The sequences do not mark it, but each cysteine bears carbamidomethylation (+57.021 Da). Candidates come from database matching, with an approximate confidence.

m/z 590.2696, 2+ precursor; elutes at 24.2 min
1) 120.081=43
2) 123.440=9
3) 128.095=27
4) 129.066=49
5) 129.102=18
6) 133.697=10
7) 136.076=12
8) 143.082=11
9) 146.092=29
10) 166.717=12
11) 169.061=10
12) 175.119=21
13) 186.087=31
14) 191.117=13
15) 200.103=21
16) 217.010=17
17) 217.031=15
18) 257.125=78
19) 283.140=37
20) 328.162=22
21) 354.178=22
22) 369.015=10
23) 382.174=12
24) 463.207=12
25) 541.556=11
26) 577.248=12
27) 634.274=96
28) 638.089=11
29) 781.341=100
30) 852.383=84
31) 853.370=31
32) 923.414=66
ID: AGQAAFGNQCR
Estimated confidence: secure
Not ruled out: none close
PTMs: only the fixed ones
Formula: C47H74N18O16S
Monoisotopic mass: 1178.5251 Da
Precursor error: -0.4 ppm
Protein match: Large ribosomal subunit protein uL4 C-terminal domain-containing protein (KXV57_006078, A0A229XRB6)
Protein's organism: Aspergillus fumigatus
Precursor neutral mass: 1178.525 Da
Order not shown by the fragments: A1-G2, Q9-C10
Annotation:
immonium F 120.081
b2 129.066
internal-AA 143.082
y1 175.119
internal-GQ 186.087
internal-QA 200.103
b3 257.125
b4 328.162
b5-NH3 382.174
y3 463.207
y4 577.248
y5 634.274
y6 781.341
y7 852.383
y8 923.414

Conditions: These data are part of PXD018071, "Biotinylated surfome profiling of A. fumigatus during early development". Source species: Aspergillus fumigatus CEA10. The sample: strain: CEA10; extract: SDS buffer extract. Proteolysis: trypsin. Analysis was carried out on Q Exactive HF.